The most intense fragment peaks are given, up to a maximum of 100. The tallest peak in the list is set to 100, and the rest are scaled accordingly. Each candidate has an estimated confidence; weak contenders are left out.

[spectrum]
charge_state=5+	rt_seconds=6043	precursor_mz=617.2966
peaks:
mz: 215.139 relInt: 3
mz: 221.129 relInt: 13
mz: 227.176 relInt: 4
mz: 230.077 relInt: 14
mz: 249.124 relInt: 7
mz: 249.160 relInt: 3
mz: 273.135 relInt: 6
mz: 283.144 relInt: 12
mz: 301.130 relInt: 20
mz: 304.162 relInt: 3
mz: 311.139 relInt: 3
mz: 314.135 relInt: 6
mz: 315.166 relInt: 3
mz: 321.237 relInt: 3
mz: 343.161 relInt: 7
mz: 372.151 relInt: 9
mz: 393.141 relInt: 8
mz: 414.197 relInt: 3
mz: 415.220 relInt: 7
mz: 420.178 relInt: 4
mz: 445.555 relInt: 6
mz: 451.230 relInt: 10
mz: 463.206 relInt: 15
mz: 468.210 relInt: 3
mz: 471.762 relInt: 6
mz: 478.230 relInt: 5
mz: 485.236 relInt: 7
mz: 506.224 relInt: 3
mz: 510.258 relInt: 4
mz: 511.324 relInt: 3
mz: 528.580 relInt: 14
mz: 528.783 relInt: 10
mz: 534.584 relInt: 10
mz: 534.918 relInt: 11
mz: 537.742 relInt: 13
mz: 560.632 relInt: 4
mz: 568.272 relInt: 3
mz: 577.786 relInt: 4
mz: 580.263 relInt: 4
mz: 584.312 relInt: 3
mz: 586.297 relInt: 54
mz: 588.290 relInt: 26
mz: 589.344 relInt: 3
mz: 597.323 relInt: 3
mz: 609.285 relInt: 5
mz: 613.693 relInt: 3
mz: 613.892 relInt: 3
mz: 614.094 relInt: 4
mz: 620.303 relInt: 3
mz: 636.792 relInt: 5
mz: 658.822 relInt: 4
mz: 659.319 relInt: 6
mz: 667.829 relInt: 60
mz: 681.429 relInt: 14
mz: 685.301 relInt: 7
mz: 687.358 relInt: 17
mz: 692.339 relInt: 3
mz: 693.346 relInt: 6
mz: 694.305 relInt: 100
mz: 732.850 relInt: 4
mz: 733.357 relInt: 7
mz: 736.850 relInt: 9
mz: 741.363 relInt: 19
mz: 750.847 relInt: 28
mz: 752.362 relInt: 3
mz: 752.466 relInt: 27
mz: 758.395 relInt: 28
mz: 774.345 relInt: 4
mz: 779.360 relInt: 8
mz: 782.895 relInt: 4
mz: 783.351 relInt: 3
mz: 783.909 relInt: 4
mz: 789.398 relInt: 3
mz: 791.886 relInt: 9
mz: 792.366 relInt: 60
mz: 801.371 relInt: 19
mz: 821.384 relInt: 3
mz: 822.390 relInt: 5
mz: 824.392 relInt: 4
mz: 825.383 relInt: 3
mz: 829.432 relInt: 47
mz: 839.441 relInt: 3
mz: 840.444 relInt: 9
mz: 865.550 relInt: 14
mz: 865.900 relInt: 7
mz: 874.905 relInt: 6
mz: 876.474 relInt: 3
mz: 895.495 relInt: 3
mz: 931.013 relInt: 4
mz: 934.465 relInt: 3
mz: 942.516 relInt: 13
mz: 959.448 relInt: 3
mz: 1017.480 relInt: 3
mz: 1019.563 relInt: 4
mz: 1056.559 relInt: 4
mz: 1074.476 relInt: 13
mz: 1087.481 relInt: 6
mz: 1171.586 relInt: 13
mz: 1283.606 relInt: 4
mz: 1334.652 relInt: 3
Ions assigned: 304.162 is y2 +ER | 451.230 is y3 +F | 588.290 is y4 +H | 687.358 is y5 +V | 758.395 is y6 +A | 829.432 is y7 +A | 415.220 is y7^2+ | 942.516 is y8 +I | 471.762 is y8^2+ | 1056.559 is y9 +N | 528.783 is y9^2+ | 1171.586 is y10 +N[Deamidated] | 586.297 is y10^2+ | 1334.652 is y11 +Y | 667.829 is y11^2+ | 445.555 is y11^3+ | 741.363 is y12^2+ +F | 791.886 is y13^2+ +T | 301.130 is b2 +HY | 580.263 is b5 +HAA | 693.346 is b6 +I | 822.390 is b7 +E | 959.448 is b8 +H | 1074.476 is b9 +D | 537.742 is b9^2+ | 636.792 is b11^2+ +PT | 694.305 is b12^2+ +D | 463.206 is b12^3+ | 750.847 is b13^2+ +I | 801.371 is b14^2+ +T | 534.584 is b14^3+ | 874.905 is b15^2+ +F | 577.786 is y10-NH3^2+ | 658.822 is y11-H2O^2+ | 659.319 is y11-NH3^2+ | 732.850 is y12-NH3^2+ | 420.178 is b3-H2O | 685.301 is b12-H2O^2+ | 792.366 is b14-H2O^2+ | 865.900 is b15-H2O^2+ | 273.135 is a2 | 613.693 is p-H2O^5+ | 613.892 is p-NH3^5+ | 215.139 is IT internal | 221.129 is TF-CO internal | 230.077 is N[Deamidated]N internal | 249.124 is TF internal | 283.144 is FY-CO internal | 311.139 is FY internal | 314.135 is DPT internal | 343.161 is N[Deamidated]NI internal | 393.141 is YN[Deamidated]N internal | 414.197 is N[Deamidated]NIA internal | 506.224 is YN[Deamidated]NI internal | 534.918 is b14^3+ iso1 | 614.094 is p-NH3^5+ iso1 | 733.357 is y12-NH3^2+ iso1
Top hit: HYHAAIEHDPTDITFYN[Deamidated]NIAAVHFER (prob. 0.98)
Mods: deamidation on N17
Elemental formula: C140H196N38O42
Theoretical neutral mass: 3081.4369 Da
Precursor error: +3.1 ppm
Share of listed intensity explained: 78%
Cleavages seen: 20 of 25
Precursor neutral mass: 3081.447 Da
Order not fixed by the main ion series: H1-Y2, H3-A5, P10-T11, E25-R26

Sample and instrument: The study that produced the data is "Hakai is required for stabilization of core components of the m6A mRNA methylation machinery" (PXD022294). Organism of origin: Drosophila melanogaster. Conditions of this sample: strain: S2R+; material: cells; silac mix: Hakai knockdown (heavy) vs lacZ control knockdown (light), forward. Protein digestion was performed with trypsin. For these measurements the instrument was Q Exactive Plus and fragmentation was done by HCD.